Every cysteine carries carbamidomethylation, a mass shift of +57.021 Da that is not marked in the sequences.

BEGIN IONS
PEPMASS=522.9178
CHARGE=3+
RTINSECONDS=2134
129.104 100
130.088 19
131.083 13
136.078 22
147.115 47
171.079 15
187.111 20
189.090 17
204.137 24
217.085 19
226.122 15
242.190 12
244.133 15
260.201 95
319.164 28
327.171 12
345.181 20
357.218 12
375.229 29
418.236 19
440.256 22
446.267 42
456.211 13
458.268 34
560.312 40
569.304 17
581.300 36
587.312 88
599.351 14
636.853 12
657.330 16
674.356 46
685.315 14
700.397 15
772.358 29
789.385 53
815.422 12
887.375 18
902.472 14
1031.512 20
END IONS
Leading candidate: SAGHFNASDVYVDGK
Confidence: secure
Modified residues: none
Formula: C68H99N19O24
Error: +13.1 ppm
Intensity explained: 33%
Backbone bonds with an ion: 7 of 14
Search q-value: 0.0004
Source protein: Ribonuclease J (rnj, A0A2R8A0Y3)
Location: 432-446
Precursor neutral mass: 1565.732 Da
Stretches of unproven order: S1-A7, S8-D9
Interpreted peaks: y_1-H2O 129.104; y_1-NH3 130.088; a_2 131.083; imm. Y 136.078; y_1 147.115; y_2-NH3 187.111; y_2 204.137; y_3 319.164; y_4 418.236; y_5 581.300; b_7 685.315; b_9 887.375

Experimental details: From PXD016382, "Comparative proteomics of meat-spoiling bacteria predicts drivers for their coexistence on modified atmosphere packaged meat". The proteins underwent trypsin digestion. For these measurements the instrument was Q Exactive HF-X and fragmentation was done by HCD.